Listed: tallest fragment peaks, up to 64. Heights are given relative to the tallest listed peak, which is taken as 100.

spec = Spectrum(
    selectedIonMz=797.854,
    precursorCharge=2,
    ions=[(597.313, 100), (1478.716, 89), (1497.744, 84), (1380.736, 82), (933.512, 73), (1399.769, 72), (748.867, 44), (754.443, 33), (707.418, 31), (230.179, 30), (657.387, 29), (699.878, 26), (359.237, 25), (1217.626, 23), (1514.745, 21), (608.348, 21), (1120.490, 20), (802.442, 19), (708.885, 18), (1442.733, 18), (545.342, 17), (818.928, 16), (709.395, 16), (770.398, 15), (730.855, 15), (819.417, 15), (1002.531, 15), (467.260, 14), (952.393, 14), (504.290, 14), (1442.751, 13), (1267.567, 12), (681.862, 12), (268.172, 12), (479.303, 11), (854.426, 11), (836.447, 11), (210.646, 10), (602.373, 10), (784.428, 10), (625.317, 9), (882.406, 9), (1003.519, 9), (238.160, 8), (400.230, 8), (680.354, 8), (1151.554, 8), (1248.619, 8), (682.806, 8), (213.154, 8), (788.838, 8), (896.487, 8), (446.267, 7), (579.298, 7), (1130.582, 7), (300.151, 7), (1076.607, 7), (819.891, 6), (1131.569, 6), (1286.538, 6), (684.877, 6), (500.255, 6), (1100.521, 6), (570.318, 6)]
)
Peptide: K(+4.03)PFS(+79.97)VSST(+79.97)PTMSR(+6.02)
ID confidence: good
Mods: a SILAC label on K1, phosphorylation on S4, phosphorylation on T8 and a heavy SILAC label on R13 | Formula: C55[13C]6H99[2H]4N17O26P2S | Share of listed intensity explained: 24% | Bond coverage: 5 of 12 | From protein: TATA element modulatory factor (TMF1, P82094) | Location: 922-934 | Species: Homo sapiens | Measured neutral mass: 1593.693 Da | Residues the ladder does not order: K1-P2, F3-V5, S6-T8, T10-M11, S12-R13
Assignments:
597.313 y5
748.867 precursor-H3PO4++
230.179 b2
359.237 b3-H2O
1120.490 y10-H3PO4
545.342 b5-H3PO4
952.393 y8
268.172 y2
680.354 y6-H3PO4
682.806 y12-H3PO4++
213.154 b2-NH3
446.267 b4-H3PO4
579.298 y5-H2O
500.255 y4

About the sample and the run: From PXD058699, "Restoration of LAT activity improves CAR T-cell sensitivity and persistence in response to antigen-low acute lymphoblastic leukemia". The sample was obtained from Homo sapiens. The sample was digested using trypsin. The peptides were measured on Q Exactive HF-X. Fragment peaks have been charge-reduced to 1+ wherever their charge could be determined.